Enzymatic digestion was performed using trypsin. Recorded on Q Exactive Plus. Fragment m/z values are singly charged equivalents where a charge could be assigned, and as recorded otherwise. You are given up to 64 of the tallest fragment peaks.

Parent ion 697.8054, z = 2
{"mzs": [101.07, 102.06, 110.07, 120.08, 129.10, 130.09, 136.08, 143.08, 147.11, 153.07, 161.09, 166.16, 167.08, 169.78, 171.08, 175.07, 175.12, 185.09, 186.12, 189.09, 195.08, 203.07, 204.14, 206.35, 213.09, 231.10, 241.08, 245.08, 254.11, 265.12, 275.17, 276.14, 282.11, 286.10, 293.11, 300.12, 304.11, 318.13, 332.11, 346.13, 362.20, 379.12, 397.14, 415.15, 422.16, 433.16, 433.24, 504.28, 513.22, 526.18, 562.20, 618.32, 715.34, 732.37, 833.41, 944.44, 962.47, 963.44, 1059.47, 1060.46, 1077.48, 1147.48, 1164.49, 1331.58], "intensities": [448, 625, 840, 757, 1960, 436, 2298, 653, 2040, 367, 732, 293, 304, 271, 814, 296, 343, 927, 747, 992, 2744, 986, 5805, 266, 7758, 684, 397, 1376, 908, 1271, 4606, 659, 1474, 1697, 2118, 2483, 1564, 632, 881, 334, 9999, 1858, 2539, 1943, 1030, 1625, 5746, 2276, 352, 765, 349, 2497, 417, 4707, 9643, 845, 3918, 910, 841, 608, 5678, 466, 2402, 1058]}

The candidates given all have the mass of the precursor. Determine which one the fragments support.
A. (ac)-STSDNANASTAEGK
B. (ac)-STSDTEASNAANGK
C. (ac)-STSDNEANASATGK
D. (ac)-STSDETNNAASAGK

D - (ac)-STSDETNNAASAGK. Looking at matched b and y ions, we get 8 for A, 9 for B, 8 for C and 14 for D.

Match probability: 99%
Identified fragments: y1 (147.11) | y2 (204.14) | y3 (275.17) | y4 (362.20) | y5 (433.24) | y6 (504.28) | y7 (618.32) | y8 (732.37) | y9 (833.41) | y11 (1077.48) | b2 (231.10) | b3 (318.13) | b4 (433.16) | b5 (562.20) | y1-H2O (129.10) | y1-NH3 (130.09) | y2-H2O (186.12) | y8-NH3 (715.34) | y10-H2O (944.44) | y11-H2O (1059.47) | y11-NH3 (1060.46) | y12-NH3 (1147.48) | b2-H2O (213.09) | b3-H2O (300.12) | b4-H2O (415.15) | a1 (102.06) | int. AA (143.08) | int. TS-CO (161.09) | int. TS-H2O (171.08) | int. SD-CO (175.07) | int. TS (189.09) | int. SD (203.07) | int. DE (245.08) | int. TSD-H2O (286.10) | int. TSD (304.11) | int. SDE (332.11) | int. DET (346.13)